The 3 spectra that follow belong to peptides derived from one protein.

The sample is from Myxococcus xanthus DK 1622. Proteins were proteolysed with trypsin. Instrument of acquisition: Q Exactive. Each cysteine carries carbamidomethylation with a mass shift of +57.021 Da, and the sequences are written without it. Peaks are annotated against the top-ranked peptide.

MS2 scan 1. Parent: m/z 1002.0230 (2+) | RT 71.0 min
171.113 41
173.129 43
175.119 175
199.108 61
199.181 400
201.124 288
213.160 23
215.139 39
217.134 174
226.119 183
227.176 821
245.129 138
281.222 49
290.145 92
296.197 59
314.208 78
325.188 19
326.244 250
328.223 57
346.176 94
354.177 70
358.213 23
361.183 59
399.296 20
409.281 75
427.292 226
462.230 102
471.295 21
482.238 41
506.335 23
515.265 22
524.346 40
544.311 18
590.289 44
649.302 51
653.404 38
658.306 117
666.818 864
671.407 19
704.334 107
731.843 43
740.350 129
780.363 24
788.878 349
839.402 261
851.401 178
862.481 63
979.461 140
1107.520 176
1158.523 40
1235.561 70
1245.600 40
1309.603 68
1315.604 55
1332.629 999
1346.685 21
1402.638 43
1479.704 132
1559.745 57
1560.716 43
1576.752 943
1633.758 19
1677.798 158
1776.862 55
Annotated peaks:
- y1, 175.12
- y2, 290.15
- y3, 361.18
- y4, 462.23
- y5, 590.29
- y6, 704.33
- y7, 851.40
- y8, 979.46
- y9, 1107.52
- y11, 1332.63
- y11++, 666.82
- y12, 1479.70
- y12++, 740.35
- y13, 1576.75
- y13++, 788.88
- y14, 1677.80
- y14++, 839.40
- y15, 1776.86
- b2, 227.18
- b3, 326.24
- b4, 427.29
- b5, 524.35
- b6, 671.41
- y11-NH3, 1315.60
- y11-NH3++, 658.31
- y12-NH3++, 731.84
- y13-NH3++, 780.36
- b4-H2O, 409.28
- b5-H2O, 506.34
- b6-H2O, 653.40
- a2, 199.18
- a4, 399.30
- internal TP-CO, 171.11
- internal VT-CO, 173.13
- internal TP, 199.11
- internal VT, 201.12
- internal LV, 213.16
- internal PF-CO, 217.13
- internal PQ, 226.12
- internal PF, 245.13
- internal LVT-H2O, 296.20
- internal LVT, 314.21
- internal TPF, 346.18
- internal PQQ, 354.18
- internal PQQQ, 482.24
Shortlist:
1. LLVTPFPQQQFNQTADR | 0.99

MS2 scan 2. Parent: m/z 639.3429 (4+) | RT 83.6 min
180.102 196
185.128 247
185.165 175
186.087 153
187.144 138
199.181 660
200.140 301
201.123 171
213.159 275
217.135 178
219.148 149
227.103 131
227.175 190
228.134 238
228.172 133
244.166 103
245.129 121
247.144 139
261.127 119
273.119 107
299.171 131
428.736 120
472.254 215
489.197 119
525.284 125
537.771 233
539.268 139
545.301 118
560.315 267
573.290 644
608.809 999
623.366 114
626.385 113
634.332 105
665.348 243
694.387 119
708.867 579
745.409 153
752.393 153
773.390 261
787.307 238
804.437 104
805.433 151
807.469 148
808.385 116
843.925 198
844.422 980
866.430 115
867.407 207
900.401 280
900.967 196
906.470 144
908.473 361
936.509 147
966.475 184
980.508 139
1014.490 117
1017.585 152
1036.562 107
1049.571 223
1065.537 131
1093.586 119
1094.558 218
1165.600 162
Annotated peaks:
- y7++, 428.74
- y8++, 472.25
- y9++, 537.77
- y10++, 573.29
- y11++, 608.81
- y12++, 665.35
- y13++, 708.87
- y14++, 773.39
- y15++, 866.43
- y17++, 966.48
- b2, 228.17
- y2-NH3, 273.12
Shortlist:
1. VKLPQGVTWESLAAMSPEAIRDR | 0.99

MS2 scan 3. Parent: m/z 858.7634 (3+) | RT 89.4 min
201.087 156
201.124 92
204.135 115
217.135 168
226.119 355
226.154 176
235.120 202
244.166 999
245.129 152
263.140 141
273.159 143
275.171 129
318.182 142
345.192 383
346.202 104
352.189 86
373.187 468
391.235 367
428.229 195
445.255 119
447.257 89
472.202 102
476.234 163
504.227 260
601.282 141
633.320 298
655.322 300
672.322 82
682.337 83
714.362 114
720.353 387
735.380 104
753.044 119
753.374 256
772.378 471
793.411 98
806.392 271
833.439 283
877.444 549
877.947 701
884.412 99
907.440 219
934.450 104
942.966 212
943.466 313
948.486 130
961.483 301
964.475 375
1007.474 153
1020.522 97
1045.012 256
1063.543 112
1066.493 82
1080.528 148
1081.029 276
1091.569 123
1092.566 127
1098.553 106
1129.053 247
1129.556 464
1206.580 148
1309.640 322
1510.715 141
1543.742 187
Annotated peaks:
- y2, 244.17
- y3, 391.24
- y7, 735.38
- y9, 961.48
- y10, 1098.55
- y12, 1309.64
- y12++, 655.32
- y14, 1543.74
- y14++, 772.38
- y16++, 877.44
- y17++, 942.97
- y19++, 1045.01
- y20++, 1080.53
- y21++, 1129.05
- y21+++, 753.04
- b3, 318.18
- y2-H2O, 226.15
- y9-H2O, 943.47
- y17-NH3++, 934.45
- internal PAG, 226.12
- internal FPAG, 373.19
- internal PLPH, 445.26
- internal PAGFM, 504.23
- internal PAGFMP, 601.28
- y21+++ isotope, 753.37
- y16++ isotope, 877.95
- y20++ isotope, 1081.03
- y21++ isotope, 1129.56
Shortlist:
1. GLFPAGFMPLPHPNHPEGGMVFPK | 0.99

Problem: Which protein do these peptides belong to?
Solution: Cytochrome c (MXAN_5402, Q1D1C4).

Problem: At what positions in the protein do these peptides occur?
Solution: VKLPQGVTWESLAAMSPEAIRDR (97-119), GLFPAGFMPLPHPNHPEGGMVFPK (120-143), LLVTPFPQQQFNQTADR (218-234).

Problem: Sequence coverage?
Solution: 64 of 468 residues covered (14%).